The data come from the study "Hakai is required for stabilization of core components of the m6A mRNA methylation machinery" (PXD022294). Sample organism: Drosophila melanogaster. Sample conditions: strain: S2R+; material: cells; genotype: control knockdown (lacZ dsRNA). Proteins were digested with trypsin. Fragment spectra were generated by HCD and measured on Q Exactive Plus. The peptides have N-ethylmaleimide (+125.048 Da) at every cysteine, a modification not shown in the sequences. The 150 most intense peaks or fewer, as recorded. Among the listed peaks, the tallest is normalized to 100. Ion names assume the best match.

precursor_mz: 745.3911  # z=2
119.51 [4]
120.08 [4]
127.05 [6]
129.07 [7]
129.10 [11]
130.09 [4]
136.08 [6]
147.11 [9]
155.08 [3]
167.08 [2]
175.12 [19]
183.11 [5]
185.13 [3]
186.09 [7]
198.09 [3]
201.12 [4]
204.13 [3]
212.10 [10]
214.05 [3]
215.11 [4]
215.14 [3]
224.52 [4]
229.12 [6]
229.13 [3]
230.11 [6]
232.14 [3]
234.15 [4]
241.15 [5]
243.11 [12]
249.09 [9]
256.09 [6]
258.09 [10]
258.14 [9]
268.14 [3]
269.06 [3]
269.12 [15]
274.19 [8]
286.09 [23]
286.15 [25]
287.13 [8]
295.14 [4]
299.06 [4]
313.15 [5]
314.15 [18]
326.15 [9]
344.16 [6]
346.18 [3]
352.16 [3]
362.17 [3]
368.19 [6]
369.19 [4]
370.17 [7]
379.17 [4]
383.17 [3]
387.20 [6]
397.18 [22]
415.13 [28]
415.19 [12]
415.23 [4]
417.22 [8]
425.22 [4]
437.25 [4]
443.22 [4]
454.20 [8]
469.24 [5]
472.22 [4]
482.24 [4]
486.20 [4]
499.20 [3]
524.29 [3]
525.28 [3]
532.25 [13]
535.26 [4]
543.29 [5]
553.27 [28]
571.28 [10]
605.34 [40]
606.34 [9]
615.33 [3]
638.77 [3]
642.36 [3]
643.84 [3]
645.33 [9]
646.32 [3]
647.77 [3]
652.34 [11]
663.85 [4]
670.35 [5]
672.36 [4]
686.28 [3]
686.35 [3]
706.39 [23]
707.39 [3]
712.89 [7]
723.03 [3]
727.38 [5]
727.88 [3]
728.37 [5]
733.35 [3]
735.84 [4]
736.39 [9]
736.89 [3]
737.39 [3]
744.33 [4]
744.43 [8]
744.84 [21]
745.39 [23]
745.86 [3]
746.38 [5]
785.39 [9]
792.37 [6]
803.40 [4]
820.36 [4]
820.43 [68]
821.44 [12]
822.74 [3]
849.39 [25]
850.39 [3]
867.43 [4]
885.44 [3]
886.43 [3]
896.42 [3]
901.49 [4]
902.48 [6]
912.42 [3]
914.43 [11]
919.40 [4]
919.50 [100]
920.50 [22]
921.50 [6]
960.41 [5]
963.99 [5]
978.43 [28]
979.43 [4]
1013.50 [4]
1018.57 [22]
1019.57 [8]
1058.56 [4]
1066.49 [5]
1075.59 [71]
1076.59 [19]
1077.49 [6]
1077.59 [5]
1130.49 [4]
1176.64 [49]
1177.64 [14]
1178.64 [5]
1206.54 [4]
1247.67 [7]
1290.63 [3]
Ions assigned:
- y1, 175.12
- y2, 274.19
- y3, 437.25
- y5, 605.34
- y6, 706.39
- y7, 820.43
- y8, 919.50
- y9, 1018.57
- y10, 1075.59
- y11, 1176.64
- y12, 1247.67
- b2, 129.07
- b3, 186.09
- b4, 243.11
- b5, 314.15
- b6, 415.19
- b7, 472.22
- b8, 571.28
- b9, 670.35
- b11, 885.44
- y7-NH3, 803.40
- y8-H2O, 901.49
- y8-NH3, 902.48
- y10-NH3, 1058.56
- y12-H2O++, 615.33
- y13-H2O++, 643.84
- y14-H2O++, 672.36
- b6-H2O, 397.18
- b7-H2O, 454.20
- b8-H2O, 553.27
- b9-H2O, 652.34
- b11-H2O, 867.43
- a4, 215.11
- a5, 286.15
- a6, 387.20
- a8, 543.29
- a9, 642.36
- prec++, 745.39
- internal GAT-H2O, 212.10
- internal GAT, 230.11
- internal TGV, 258.14
- internal GGAT, 287.13
- internal NTP-H2O, 295.14
- internal NTP, 313.15
- imm Y, 136.08
- y5 isotope, 606.34
- y6 isotope, 707.39
- y7 isotope, 821.44
- y8 isotope, 920.50
- y8 2nd isotope, 921.50
- y9 isotope, 1019.57
- y10 isotope, 1076.59
- y10 2nd isotope, 1077.59
- y11 isotope, 1177.64
- y11 2nd isotope, 1178.64
Best candidate: GAGGATGVVNTPAYVR, almost certain, 99%
PTMs: none
Elemental formula: C64H104N20O21
Calculated mass: 1488.7685 Da
Error: -0.6 ppm
Share of listed intensity explained: 59%
Cleavages seen: 13 of 15
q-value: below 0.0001
From protein: Cell division cycle 5, isoform A (Cdc5, Q9W0R0)
Protein positions: 433-448
Precursor neutral mass: 1488.768 Da
Order not fixed by the main ion series: G1-A2, P12-A13
Likely interfering peptide: GCEVEGM[Oxidation]LDANGR/2 at m/z 746.31, with y2 232.14, b2 286.09, y3 346.18, b3 415.13, y4 417.22, y5 532.25, y6 645.33, y7 792.37, y8 849.39, y9 978.43, y11 1206.54